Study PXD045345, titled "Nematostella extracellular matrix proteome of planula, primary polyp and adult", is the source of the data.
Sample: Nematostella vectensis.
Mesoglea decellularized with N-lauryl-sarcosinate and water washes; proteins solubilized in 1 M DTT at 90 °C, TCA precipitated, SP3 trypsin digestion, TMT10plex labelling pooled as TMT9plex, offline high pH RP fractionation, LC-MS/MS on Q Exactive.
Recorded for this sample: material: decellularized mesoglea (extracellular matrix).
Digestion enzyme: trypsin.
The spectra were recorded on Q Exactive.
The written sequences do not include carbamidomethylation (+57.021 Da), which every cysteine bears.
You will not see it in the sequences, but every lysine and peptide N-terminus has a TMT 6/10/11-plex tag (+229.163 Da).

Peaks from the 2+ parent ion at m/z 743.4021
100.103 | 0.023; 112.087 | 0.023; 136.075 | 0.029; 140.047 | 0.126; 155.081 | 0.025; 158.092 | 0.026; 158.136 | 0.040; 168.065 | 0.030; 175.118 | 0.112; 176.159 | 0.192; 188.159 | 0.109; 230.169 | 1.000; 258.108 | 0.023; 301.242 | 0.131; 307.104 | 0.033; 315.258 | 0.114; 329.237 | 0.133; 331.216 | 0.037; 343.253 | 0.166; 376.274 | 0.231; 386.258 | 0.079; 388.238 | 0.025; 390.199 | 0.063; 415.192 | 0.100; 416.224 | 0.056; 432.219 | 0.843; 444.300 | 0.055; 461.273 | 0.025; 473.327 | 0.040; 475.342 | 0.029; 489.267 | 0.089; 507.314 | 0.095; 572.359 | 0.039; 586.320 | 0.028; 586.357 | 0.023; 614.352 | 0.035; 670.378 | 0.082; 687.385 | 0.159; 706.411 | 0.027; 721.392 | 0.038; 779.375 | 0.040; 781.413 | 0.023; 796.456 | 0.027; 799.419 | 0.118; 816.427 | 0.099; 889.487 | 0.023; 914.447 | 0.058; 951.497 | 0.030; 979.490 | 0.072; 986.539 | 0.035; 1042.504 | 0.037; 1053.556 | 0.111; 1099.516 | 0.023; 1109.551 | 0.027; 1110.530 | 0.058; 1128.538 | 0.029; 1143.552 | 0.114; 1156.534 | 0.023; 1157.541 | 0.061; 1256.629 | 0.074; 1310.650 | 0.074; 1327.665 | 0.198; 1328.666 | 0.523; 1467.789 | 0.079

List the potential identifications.
1) LTQDEYMK	almost certain, 99%

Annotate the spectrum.
  230.169 cleaved tag
  376.274 y1
  343.253 b1
  687.385 b4
  799.419 y4
  1143.552 y7
  315.258 a1
  816.427 b5
  507.314 y2
  670.378 y3
  979.490 b6
  914.447 y5
  1110.530 b7
  444.300 b2
  572.359 b3
  1042.504 y6
  951.497 a6
  136.075 Imm-Y
  781.413 y4-H2O

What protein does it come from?
RNA helicase (NEMVEDRAFT_v1g95706, A7RWA7), residues 494 to 501 (other genes whose proteins hold it: 1).

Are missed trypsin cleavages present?
None present.

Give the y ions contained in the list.
y1, y2, y3, y4, y5, y6 and y7.